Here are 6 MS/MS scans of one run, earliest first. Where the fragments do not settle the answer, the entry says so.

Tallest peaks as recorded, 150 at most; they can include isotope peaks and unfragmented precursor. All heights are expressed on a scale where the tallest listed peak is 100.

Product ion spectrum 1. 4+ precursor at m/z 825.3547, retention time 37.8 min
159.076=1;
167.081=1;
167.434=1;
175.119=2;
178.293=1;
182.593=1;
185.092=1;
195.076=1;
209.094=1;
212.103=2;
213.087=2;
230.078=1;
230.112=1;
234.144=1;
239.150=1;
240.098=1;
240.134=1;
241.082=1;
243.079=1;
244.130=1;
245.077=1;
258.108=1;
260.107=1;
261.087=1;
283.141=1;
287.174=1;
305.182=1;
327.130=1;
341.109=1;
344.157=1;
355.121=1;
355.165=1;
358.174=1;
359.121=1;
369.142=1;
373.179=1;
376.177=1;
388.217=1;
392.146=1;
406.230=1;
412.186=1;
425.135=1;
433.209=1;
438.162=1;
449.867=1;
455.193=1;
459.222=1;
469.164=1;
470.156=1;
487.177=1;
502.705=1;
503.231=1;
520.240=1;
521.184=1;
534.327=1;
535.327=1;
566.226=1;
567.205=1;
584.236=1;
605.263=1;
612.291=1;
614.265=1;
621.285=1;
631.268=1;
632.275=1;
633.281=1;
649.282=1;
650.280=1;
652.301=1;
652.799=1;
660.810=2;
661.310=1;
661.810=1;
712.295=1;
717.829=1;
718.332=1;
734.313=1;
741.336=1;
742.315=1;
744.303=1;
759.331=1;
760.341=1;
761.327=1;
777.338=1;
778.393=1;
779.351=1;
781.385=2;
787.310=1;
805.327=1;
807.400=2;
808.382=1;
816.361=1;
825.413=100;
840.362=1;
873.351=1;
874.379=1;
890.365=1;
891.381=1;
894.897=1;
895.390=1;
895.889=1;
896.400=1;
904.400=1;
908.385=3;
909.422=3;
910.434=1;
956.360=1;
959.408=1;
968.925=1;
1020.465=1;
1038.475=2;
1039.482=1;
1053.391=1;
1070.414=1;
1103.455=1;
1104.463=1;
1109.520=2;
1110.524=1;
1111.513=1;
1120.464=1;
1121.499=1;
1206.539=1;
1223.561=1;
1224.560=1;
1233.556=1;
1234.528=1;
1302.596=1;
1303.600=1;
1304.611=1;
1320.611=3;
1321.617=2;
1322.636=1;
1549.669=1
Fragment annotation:
234.14	y2 +SK
305.18	y3 +A
406.23	y4 +T
534.33	y5 +K
778.39	y7 +ED
909.42	y8 +M
1038.48	y9 +E
1109.52	y10 +A
1223.56	y11 +N
612.29	y11²⁺
1320.61	y12 +P
660.81	y12²⁺
717.83	y13²⁺ +N
1549.67	y14 +D
840.36	y22³⁺
260.11	b2 +MQ
503.23	b4 +KD
632.28	b5 +E
779.35	b6 +F
908.39	b7 +E
1120.46	b9 +PD
1234.53	b10 +N
287.17	y3-H2O
388.22	y4-H2O
1020.47	y9-H2O
1206.54	y11-NH3
1302.60	y12-H2O
1303.60	y12-NH3
652.30	y12-NH3²⁺
894.90	y16-H2O²⁺
895.39	y16-NH3²⁺
959.41	y17-H2O²⁺
243.08	b2-NH3
614.27	b5-H2O
761.33	b6-H2O
890.37	b7-H2O
1103.46	b9-NH3
159.08	internal-AS
185.09	internal-PD-CO
212.10	internal-NP
213.09	internal-PD
230.08	internal-DN
230.11	internal-QE-CO
240.10	internal-QE-H2O
244.13	internal-KD
245.08	internal-DE
258.11	internal-QE
283.14	internal-PNA
327.13	internal-PDN
341.11	internal-EDN-H2O
359.12	internal-EDN
392.15	internal-DEF
412.19	internal-PNAE
455.19	internal-PDNQ
487.18	internal-DNQE
520.24	internal-KDEF
584.24	internal-PDNQE
712.30	internal-PDNQEQ
535.33	y5 iso1
633.28	b5 iso1
652.80	y12-NH3²⁺ iso1
661.31	y12²⁺ iso1
661.81	y12²⁺ iso2
718.33	y13²⁺ iso1
895.89	y16-NH3²⁺ iso1
1039.48	y9 iso1
1104.46	b9-NH3 iso1
1110.52	y10 iso1
1224.56	y11 iso1
1304.61	y12-NH3 iso1
1321.62	y12 iso1
Match: MQKDEFEPDNQEQEDNPNAEMEDKTASK at M+1
Conf.: 0.90
Other contenders: MQKDEFEPDNQEQEDN[Deamidated]PNAEMEDKTASK 0.05
The extra dalton could be deamidation or an isotope peak.

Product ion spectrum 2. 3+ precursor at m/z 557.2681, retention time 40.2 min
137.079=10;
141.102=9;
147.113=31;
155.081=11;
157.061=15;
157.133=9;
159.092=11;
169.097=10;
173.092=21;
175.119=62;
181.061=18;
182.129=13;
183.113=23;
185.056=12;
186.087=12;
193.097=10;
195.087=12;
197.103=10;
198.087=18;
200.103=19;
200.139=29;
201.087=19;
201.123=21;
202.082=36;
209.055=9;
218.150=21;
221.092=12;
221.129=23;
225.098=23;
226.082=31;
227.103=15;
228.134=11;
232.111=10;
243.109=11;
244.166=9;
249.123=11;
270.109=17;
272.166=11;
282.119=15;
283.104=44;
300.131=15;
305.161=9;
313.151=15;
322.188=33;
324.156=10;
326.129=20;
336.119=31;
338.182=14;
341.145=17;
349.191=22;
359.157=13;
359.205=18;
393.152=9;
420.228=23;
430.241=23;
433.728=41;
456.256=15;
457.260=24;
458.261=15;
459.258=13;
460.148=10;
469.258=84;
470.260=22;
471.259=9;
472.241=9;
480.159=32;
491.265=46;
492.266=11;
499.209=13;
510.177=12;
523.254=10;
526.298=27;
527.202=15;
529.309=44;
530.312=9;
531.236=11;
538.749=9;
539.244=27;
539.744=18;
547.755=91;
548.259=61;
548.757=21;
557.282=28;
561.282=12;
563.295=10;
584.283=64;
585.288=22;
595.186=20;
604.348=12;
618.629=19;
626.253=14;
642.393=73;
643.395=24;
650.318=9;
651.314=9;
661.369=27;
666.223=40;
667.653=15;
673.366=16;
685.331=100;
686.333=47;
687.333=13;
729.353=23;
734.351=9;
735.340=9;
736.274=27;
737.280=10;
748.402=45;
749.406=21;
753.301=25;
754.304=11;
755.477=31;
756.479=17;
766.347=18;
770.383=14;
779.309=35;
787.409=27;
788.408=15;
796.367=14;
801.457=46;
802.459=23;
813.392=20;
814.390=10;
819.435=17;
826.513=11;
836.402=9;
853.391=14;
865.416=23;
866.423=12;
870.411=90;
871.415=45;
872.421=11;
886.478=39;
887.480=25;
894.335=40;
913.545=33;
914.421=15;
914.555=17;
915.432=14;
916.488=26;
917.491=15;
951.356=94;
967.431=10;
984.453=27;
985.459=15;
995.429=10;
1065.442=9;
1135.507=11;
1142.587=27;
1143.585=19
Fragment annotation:
147.11	y1 +K
218.15	y2 +A
349.19	y3 +M
420.23	y4 +A
491.27	y5 +A
604.35	y6 +L
661.37	y7 +G
748.40	y8 +S
819.44	y9 +A
916.49	y10 +P
1142.59	y12 +PE
734.35	y15²⁺ +MGH
202.08	b2 +SN
527.20	b5 +MGH
753.30	b7 +PE
1065.44	b11
200.14	y2-H2O
201.12	y2-NH3
185.06	b2-NH3
510.18	b5-NH3
736.27	b7-NH3
499.21	a5
492.27	y5 iso1
737.28	b7-NH3 iso1
749.41	y8 iso1
754.30	b7 iso1
917.49	y10 iso1
1143.59	y12 iso1
Match: SNMGHPEPASGLAAMAK at M+1
Conf.: 0.99

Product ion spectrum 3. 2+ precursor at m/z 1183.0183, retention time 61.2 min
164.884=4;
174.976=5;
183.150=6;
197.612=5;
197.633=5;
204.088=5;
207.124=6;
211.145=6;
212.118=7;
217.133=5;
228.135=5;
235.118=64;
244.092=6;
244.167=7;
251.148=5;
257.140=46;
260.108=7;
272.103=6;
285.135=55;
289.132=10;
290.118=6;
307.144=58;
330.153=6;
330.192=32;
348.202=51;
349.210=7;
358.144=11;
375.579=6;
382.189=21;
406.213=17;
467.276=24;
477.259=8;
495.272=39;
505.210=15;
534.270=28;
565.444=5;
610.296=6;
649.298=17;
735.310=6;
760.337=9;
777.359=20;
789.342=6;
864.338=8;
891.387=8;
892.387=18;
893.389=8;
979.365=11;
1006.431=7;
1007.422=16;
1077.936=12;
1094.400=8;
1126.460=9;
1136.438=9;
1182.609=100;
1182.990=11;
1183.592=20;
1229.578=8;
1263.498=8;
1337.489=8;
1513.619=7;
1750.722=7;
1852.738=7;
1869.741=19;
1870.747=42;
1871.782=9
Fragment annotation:
307.14	y2 +C[Carbamidomethyl]K
406.21	y3 +V
534.27	y5 +GA
649.30	y6 +D
777.36	y7 +Q
892.39	y8 +N[Deamidated]
1007.42	y9 +D
1136.44	y10 +E
1513.62	y13 +FTE
1870.75	y16 +PME
1077.94	y18²⁺ +HF
1126.46	y19²⁺ +P
211.15	b2 +IP
348.20	b3 +H
495.27	b4 +F
1229.58	b10
289.13	y2-H2O
290.12	y2-NH3
760.34	y7-NH3
1852.74	y16-H2O
330.19	b3-H2O
477.26	b4-H2O
1871.78	b16-NH3
183.15	a2
467.28	a4
207.12	internal-PH-CO
228.14	internal-GAV
235.12	internal-PH
244.09	internal-N[Deamidated]Q
257.14	internal-HF-CO
260.11	internal-VC[Carbamidomethyl]
285.14	internal-HF
358.14	internal-PME
382.19	internal-PHF
505.21	internal-FPME
893.39	y8 iso1
Match: IPHFPMEFTEEDN[Deamidated]QDGAVC[Carbamidomethyl]K
Conf.: 0.98

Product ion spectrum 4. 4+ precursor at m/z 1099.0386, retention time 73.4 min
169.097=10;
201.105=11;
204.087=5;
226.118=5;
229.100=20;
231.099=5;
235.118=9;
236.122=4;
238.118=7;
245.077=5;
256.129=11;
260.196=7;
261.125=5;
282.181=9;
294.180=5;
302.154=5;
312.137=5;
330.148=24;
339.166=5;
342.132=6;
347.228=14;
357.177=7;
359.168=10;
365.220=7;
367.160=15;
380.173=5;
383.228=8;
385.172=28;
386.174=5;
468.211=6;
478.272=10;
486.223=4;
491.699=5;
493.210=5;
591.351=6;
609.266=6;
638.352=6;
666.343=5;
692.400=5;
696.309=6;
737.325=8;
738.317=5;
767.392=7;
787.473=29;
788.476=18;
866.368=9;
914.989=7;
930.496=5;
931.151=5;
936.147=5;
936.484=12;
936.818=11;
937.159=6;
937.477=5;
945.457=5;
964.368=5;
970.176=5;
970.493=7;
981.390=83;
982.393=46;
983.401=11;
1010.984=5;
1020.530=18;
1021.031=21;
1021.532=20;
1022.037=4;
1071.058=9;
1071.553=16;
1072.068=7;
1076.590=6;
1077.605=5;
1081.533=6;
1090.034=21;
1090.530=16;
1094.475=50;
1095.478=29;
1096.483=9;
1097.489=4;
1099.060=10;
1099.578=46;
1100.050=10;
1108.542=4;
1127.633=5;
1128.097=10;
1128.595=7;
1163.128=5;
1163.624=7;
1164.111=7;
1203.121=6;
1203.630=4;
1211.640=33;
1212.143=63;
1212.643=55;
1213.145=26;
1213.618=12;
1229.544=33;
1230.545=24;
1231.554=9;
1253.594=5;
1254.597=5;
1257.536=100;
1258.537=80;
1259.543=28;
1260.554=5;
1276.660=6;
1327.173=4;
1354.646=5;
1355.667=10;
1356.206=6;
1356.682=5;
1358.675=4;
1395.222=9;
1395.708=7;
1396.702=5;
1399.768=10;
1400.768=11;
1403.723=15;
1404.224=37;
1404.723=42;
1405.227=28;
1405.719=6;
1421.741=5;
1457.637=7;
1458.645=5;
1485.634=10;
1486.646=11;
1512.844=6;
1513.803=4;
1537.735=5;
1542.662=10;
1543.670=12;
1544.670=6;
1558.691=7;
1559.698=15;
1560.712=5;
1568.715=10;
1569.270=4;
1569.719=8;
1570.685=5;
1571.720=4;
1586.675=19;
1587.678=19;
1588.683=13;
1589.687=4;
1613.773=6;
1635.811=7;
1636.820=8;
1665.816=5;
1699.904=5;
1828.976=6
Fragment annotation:
260.20	y2 +LK
347.23	y3 +S
478.27	y4 +M
591.35	y5 +L
787.47	y7 +PV
1400.77	y13
1699.90	y15 +WL
1828.98	y16 +E
914.99	y16²⁺
1071.55	y19²⁺ +TPD
1128.10	y20²⁺ +L
1212.14	y22²⁺ +PA
1276.66	y23²⁺ +E
1327.17	y24²⁺ +T
1404.22	y26²⁺ +PG
936.48	y26³⁺
970.18	y27³⁺ +T
359.17	b3 +RSD
609.27	b5 +SY
737.33	b6 +Q
866.37	b7 +E
981.39	b8 +D
1094.48	b9 +I
1257.54	b10 +Y
1485.63	b12 +PM
1586.68	b13 +T
1203.12	y22-H2O²⁺
1395.22	y26-H2O²⁺
964.37	b8-NH3
1229.54	a10
1457.64	a12
1558.69	a13
169.10	internal-PA
201.11	internal-PM-CO
229.10	internal-PM
231.10	internal-TE
238.12	internal-TPG-H2O
245.08	internal-ED
256.13	internal-TPG
261.13	internal-YP
282.18	internal-PAL
312.14	internal-PMT-H2O
330.15	internal-PMT
342.13	internal-PDE
357.18	internal-TPGT
383.23	internal-PALT
385.17	internal-PGTE
486.22	internal-QEDI
493.21	internal-YPMT
386.17	internal-PGTE iso1
788.48	y7 iso1
936.82	y26³⁺ iso1
937.16	y26³⁺ iso2
982.39	b8 iso1
983.40	b8 iso2
1095.48	b9 iso1
1096.48	b9 iso2
1097.49	b9 iso3
1128.60	y20²⁺ iso1
1203.63	y22-H2O²⁺ iso1
1212.64	y22²⁺ iso1
1213.15	y22²⁺ iso2
1230.55	a10 iso1
1231.55	a10 iso2
1258.54	b10 iso1
1259.54	b10 iso2
1260.55	b10 iso3
1404.72	y26²⁺ iso1
1405.23	y26²⁺ iso2
1405.72	y26²⁺ iso3
1458.65	a12 iso1
1486.65	b12 iso1
1587.68	b13 iso1
1588.68	b13 iso2
1589.69	b13 iso3
Match: RSDSYQEDIYPMTPGTEPALTPDEWLGGIN[Deamidated]RDPVLMSLK
Conf.: 0.45
Other contenders: RSDSYQEDIYPMTPGTEPALTPDEWLGGINRDPVLMSLK at M+1 0.35
The extra dalton could be deamidation or an isotope peak.

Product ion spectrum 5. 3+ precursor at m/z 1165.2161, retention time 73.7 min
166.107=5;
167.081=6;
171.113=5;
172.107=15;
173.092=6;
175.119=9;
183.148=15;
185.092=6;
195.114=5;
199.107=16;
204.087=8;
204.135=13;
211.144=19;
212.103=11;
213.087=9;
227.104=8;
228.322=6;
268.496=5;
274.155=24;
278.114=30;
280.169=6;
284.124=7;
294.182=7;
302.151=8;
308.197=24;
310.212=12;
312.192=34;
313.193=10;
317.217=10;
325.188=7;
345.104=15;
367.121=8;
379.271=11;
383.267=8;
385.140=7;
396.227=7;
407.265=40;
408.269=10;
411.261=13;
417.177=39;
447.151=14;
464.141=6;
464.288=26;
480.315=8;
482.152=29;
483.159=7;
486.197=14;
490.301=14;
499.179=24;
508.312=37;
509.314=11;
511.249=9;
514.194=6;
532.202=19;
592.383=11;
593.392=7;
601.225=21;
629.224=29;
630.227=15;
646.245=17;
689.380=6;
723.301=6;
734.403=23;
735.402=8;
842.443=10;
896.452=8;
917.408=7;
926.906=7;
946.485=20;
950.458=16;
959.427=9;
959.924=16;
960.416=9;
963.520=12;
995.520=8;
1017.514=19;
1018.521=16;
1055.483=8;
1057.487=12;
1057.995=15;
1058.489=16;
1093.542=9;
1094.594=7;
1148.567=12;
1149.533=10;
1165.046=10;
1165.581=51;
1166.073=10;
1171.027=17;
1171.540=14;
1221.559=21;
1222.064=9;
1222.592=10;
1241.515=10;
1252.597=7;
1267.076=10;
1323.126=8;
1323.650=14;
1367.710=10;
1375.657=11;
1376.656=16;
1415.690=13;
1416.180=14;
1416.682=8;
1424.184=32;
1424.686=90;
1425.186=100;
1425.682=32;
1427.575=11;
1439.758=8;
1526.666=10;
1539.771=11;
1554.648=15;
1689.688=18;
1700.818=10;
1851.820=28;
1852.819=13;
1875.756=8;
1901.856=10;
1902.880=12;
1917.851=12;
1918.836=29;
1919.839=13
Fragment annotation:
204.14	y2 +GK
317.22	y3 +L
464.29	y4 +F
592.38	y5 +K
963.52	y8 +NEQ
1367.71	y11 +FQE
1539.77	y13 +TA
1901.86	y16 +AMC[Carbamidomethyl]
1057.49	y18²⁺ +PD
1375.66	y24²⁺
1424.18	y25²⁺ +P
345.10	b3 +DDN
499.18	b5 +PG
646.25	b6 +F
946.49	y8-NH3
1415.69	y25-NH3²⁺
482.15	b5-NH3
629.22	b6-NH3
284.12	internal-PDA
302.15	internal-PGF
308.20	internal-PPL
310.21	internal-PLV
407.27	internal-PPLV
411.26	internal-PLVT
508.31	internal-PPLVT
408.27	internal-PPLV iso1
483.16	b5-NH3 iso1
509.31	internal-PPLVT iso1
593.39	y5 iso1
630.23	b6-NH3 iso1
1058.00	y18²⁺ iso1
1058.49	y18²⁺ iso2
1416.18	y25-NH3²⁺ iso1
1416.68	y25-NH3²⁺ iso2
1424.69	y25²⁺ iso1
1425.19	y25²⁺ iso2
1425.68	y25²⁺ iso3
Match: DDNPGFPPLVTPEPDAMC[Carbamidomethyl]TAFQENEQKFLGK at M+1
Conf.: 0.90

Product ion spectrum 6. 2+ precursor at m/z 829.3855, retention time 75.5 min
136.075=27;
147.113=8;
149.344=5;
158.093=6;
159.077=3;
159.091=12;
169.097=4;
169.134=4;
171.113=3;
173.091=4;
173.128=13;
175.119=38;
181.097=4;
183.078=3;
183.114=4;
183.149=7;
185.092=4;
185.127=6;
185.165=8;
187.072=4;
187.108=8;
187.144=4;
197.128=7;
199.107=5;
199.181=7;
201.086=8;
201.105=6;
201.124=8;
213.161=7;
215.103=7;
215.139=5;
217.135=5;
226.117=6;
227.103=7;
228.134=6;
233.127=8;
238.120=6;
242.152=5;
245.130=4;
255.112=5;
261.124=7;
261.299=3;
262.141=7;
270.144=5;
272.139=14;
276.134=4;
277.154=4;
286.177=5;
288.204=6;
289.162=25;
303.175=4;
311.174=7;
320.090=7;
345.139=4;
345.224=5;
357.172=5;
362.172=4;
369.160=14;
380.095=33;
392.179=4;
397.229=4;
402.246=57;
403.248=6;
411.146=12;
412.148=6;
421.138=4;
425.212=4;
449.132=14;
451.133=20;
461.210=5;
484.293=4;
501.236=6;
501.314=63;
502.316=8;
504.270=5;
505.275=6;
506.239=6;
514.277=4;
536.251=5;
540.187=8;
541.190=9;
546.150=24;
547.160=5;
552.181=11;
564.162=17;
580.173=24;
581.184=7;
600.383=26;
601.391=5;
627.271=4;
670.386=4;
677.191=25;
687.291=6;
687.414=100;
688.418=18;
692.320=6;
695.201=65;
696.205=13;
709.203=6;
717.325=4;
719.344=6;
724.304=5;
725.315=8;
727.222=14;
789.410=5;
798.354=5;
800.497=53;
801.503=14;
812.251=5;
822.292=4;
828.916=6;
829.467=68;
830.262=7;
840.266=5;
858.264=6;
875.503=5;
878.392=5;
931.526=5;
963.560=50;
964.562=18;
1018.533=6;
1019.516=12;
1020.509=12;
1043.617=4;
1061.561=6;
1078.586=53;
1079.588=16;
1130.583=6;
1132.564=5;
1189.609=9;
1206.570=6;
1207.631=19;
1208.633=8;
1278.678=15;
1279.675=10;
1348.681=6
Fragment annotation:
175.12	y1 +R
289.16	y2 +N
402.25	y3 +L
501.31	y4 +V
600.38	y5 +V
687.41	y6 +S
800.50	y7 +L
963.56	y8 +Y
1078.59	y9 +D
1207.63	y10 +E
1278.68	y11 +A
380.10	b3 +MPC[Trioxidation]
451.13	b4 +A
580.17	b5 +E
695.20	b6 +D
858.26	b7 +Y
158.09	y1-NH3
272.14	y2-NH3
484.29	y4-NH3
670.39	y6-NH3
1061.56	y9-NH3
1189.61	y10-H2O
677.19	b6-H2O
201.11	a2
552.18	a5
169.10	internal-SV-H2O
173.09	internal-AE-CO
173.13	internal-LS-CO
183.08	internal-AE-H2O
183.11	internal-LS-H2O
185.17	internal-VL-CO
187.11	internal-SV
201.09	internal-AE
201.12	internal-LS
213.16	internal-VL
228.13	internal-LN
277.15	internal-YL
286.18	internal-SVV
320.09	internal-PC[Trioxidation]A
392.18	internal-DYL
449.13	internal-PC[Trioxidation]AE
564.16	internal-PC[Trioxidation]AED
727.22	internal-PC[Trioxidation]AEDY
136.08	imm(Y)
403.25	y3 iso1
502.32	y4 iso1
601.39	y5 iso1
688.42	y6 iso1
696.21	b6 iso1
801.50	y7 iso1
964.56	y8 iso1
1079.59	y9 iso1
1208.63	y10 iso1
1279.68	y11 iso1
Match: MPC[Trioxidation]AEDYLSVVLNR
Conf.: 0.85

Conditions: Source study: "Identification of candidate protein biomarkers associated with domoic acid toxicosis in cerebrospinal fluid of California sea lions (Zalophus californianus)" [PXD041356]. The sample material stems from Zalophus californianus. Proteomics of cerebrospinal fluid from stranded California sea lions to find candidate biomarkers of domoic acid toxicosis. Animals were grouped as acute toxicosis (n=8), chronic toxicosis (n=19) or no toxicosis (n=13), with 40 post-mortem CSF samples analysed label-free. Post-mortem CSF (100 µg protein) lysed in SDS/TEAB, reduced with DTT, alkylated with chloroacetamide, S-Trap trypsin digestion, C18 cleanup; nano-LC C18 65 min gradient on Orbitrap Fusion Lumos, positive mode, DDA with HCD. The enzyme used for digestion was trypsin. Instrument used: Orbitrap Fusion Lumos.